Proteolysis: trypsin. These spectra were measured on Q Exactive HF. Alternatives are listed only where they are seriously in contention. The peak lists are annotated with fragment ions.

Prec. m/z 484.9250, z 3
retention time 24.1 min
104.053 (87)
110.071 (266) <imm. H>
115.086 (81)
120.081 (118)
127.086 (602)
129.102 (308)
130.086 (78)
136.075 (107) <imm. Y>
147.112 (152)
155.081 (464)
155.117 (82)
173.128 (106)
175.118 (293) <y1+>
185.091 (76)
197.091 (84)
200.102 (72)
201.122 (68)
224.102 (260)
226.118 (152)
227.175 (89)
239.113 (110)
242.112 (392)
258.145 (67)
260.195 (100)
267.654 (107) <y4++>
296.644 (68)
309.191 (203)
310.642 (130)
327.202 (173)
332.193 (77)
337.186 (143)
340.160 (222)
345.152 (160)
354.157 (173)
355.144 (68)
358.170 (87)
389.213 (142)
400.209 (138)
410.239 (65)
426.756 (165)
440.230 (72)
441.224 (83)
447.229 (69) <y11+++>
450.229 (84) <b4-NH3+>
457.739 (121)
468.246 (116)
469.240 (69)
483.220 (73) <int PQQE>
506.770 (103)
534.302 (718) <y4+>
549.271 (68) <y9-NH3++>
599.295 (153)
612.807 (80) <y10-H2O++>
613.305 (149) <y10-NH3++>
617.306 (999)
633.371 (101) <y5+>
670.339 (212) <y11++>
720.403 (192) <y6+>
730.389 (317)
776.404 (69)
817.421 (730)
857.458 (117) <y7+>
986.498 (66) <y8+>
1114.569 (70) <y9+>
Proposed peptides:
1. IPQQEHSVPYVR [0.99]
Modified residues: none; Elemental formula: C65H101N19O19; Cleavages seen: 8 of 11